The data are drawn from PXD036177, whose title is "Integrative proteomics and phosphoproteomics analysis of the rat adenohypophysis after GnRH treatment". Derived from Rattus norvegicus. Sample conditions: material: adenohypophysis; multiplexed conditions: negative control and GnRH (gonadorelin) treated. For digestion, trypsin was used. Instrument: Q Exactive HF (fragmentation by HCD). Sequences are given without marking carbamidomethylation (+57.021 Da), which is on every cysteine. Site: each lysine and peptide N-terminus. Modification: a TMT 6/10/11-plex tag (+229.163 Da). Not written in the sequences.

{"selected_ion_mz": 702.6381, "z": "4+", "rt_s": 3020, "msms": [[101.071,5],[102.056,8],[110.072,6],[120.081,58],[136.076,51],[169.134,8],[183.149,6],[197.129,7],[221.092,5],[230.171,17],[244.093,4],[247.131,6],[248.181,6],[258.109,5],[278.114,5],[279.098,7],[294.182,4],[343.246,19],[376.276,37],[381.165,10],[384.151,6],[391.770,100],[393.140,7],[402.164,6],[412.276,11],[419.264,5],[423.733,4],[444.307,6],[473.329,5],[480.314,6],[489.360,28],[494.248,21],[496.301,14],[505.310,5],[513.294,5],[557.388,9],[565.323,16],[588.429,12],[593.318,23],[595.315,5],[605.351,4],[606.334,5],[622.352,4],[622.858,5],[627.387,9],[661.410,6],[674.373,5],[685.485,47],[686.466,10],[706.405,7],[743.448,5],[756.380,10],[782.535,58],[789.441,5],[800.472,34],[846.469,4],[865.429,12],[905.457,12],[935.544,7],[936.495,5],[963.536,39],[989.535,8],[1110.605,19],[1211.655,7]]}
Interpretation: TLLEGGYFTGNEGSGAELPPVLK, 99%
Chemical formula: C122[13C]8H205N27[15N]2O39 | Theoretical neutral mass: 2806.5159 Da | Share of listed intensity explained: 68% | Bonds covered: 12 of 22 | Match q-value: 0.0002 | Species: Rattus norvegicus | Observed mass: 2806.523 Da | Order not shown by the fragments: T1-L2, E4-G5, G10-L18
Fragment ions: y1 = 376.276 | y2 = 489.360 | y3 = 588.429 | y4 = 685.485 | y4++ = 343.246 | y5 = 782.535 | y5++ = 391.770 | b2 = 444.307 | b3 = 557.388 | b5 = 743.448 | b6 = 800.472 | b7 = 963.536 | b8 = 1110.605 | b9 = 1211.655 | a7 = 935.544 | int. PV-CO = 169.134 | int. PV = 197.129 | int. GY = 221.092 | int. NE = 244.093 | int. GAE = 258.109 | int. GGY = 278.114 | int. PPV = 294.182 | int. TGNE = 402.164 | Imm-E = 102.056 | Imm-F = 120.081 | Imm-Y = 136.076 | cleaved tag = 230.171